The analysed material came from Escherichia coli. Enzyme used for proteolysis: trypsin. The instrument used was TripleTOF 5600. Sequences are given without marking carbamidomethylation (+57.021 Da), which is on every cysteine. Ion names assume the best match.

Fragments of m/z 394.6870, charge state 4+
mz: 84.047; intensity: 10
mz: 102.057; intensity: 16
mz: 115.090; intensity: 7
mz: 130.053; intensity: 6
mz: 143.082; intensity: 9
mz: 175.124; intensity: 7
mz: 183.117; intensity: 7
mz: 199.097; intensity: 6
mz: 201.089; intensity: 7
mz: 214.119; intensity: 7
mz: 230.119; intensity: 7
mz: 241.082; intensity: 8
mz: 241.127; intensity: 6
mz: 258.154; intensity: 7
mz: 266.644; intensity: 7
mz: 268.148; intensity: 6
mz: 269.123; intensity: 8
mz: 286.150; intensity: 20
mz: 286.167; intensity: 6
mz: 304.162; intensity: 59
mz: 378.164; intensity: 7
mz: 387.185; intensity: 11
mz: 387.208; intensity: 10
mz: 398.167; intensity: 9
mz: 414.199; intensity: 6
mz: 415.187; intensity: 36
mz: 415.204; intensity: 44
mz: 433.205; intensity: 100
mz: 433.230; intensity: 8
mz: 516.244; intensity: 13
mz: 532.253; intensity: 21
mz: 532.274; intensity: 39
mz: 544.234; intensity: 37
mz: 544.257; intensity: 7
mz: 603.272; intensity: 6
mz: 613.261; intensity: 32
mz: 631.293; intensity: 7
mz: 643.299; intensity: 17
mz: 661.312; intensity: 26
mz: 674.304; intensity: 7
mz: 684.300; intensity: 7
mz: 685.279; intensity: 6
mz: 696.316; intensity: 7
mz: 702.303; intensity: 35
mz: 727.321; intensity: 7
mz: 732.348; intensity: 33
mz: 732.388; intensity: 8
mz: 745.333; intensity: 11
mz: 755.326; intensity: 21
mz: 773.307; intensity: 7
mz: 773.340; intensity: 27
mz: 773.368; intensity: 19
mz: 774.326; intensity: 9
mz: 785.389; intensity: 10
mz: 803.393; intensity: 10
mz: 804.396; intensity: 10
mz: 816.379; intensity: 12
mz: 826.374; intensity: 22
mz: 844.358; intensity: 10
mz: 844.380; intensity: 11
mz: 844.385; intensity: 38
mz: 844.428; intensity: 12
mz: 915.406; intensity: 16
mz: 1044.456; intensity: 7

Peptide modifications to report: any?
No, nothing to report.

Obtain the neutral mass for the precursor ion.
1574.719 Da, obtained as 4 × (m/z − 1.00728).

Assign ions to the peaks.
y2 = 304.16, y3 = 433.21, y4 = 532.27, y4^2 = 266.64, y5 = 661.31, y6 = 732.35, y7 = 803.39, b2 = 286.15, b3 = 415.19, b4 = 544.23, b6 = 702.30, b7 = 773.34, b8 = 844.38, b9 = 915.41, b10 = 1044.46, y5-H2O = 643.30, y7-H2O = 785.39, b2-NH3 = 269.12, b3-NH3 = 398.17, b3-H2O^2 = 199.10, b5-H2O = 613.26, b6-H2O = 684.30, b6-NH3 = 685.28, b7-H2O = 755.33, b7-H2O^2 = 378.16, b8-H2O = 826.37, a2 = 258.15, a6 = 674.30, a8 = 816.38, int. AA = 143.08, int. AAA = 214.12, y7+i = 804.40

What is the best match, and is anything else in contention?
REEESAAAAEVEER
How sure: 99%

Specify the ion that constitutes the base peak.
For m/z 433.205, the assignment is y3: the last 3 residues (EER), charge 1+.

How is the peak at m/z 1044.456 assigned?
For m/z 1044.456, the assignment is b10: the first 10 residues (REEESAAAAE), charge 1+.

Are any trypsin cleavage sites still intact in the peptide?
The number of missed sites is 1: after R1.

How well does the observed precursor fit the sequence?
Compared with the calculated m/z (394.6866), the error amounts to +1.0 ppm.